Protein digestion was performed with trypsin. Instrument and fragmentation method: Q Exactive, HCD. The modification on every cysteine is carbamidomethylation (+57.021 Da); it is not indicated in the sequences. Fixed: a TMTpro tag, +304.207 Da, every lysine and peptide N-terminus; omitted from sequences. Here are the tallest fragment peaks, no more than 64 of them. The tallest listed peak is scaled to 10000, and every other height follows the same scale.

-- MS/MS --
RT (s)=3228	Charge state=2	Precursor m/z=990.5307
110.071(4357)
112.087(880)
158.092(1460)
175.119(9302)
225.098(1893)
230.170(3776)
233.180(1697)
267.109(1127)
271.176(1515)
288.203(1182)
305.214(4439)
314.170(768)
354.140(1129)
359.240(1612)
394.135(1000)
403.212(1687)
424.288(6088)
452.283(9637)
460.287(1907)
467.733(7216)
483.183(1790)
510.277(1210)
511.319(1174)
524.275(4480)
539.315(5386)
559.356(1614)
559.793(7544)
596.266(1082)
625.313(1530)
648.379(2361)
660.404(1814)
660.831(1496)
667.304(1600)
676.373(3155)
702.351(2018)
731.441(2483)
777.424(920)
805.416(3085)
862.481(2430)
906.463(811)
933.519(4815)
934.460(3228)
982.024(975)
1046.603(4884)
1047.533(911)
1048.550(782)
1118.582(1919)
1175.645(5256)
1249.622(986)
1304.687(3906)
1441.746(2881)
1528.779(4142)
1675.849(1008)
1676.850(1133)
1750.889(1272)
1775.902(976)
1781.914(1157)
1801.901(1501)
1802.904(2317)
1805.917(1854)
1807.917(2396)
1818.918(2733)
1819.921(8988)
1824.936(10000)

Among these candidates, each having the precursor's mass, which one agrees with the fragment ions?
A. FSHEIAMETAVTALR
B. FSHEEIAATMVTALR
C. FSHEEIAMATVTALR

C; FSHEEIAMATVTALR.

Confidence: confident, 99%
Fragment assignments: 452.283 b(1); 175.119 y(1); 559.793 b(7)++; 424.288 a(1); 539.315 b(2); 1175.645 y(11); 1046.603 y(10); 933.519 y(9); 305.214 cleaved tag; 110.071 imm(H); 1528.779 y(14); 1304.687 y(12); 934.460 b(5); 676.373 b(3); 805.416 b(4); 1441.746 y(13); 731.441 y(7); 862.481 y(8); 648.379 a(3); 702.351 b(10)-H2O++; 1118.582 b(7); 460.287 y(4); 225.098 int. SH; 660.404 y(6); 483.183 int. SHEE; 559.356 y(5); 359.240 y(3); 625.313 b(8)++; 271.176 y(2)-NH3; 660.831 b(9)++; 158.092 y(1)-NH3; 288.203 y(2); 511.319 a(2); 354.140 int. SHE; 267.109 int. HE; 1249.622 b(8); 982.024 p-NH3++; 777.424 a(4); 1047.533 b(6); 112.087 imm(R-NH3); 906.463 a(5); 314.170 int. EIA